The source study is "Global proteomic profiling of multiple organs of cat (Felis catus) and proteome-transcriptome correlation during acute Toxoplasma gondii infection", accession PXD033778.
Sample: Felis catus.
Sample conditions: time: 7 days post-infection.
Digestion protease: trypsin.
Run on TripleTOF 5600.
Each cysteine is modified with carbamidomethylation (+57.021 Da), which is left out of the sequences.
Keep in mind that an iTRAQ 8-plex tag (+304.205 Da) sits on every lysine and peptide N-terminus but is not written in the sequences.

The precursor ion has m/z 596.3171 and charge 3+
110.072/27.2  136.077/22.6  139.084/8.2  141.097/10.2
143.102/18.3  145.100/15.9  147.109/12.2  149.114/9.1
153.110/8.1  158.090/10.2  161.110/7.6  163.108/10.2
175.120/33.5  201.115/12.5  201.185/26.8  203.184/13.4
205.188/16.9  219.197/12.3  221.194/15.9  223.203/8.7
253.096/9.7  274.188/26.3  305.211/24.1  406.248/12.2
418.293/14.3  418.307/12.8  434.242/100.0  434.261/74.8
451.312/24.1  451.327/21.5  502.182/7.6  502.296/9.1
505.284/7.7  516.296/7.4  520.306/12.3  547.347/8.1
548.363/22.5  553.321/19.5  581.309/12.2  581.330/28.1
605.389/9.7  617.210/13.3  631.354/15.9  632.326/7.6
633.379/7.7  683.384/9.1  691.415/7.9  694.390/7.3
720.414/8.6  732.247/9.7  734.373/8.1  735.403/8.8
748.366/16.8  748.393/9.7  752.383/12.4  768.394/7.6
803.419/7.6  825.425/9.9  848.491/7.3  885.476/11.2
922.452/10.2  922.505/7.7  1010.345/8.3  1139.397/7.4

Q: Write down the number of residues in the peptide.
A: Peptide length = 13 residues.

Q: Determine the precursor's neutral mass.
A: 1785.929 Da, found by subtracting 1.00728 from the m/z and multiplying the difference by 3.

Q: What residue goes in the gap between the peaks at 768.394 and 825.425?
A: The difference is 57.031, which corresponds to glycine (G), residue mass 57.021.

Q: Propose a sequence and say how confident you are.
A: LSCSLPGHELDVR (confidence 99%)

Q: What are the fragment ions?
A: 110.072 imm(H), 158.090 y1-NH3, 175.120 y1, 274.188 y2, 305.211 tag ion, 418.293 b1, 502.296 y4, 631.354 y5, 734.373 b4-H2O, 748.393 b11-H2O++, 752.383 b4, 768.394 y6, 825.425 y7

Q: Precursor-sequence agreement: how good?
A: The error is -3.1 ppm, given a calculated m/z of 596.3190.

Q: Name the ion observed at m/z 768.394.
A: It is y6 at m/z 768.394: the last 6 residues (HELDVR), charge 1+.

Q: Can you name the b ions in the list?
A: b1 and b4.

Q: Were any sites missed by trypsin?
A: Count: 0.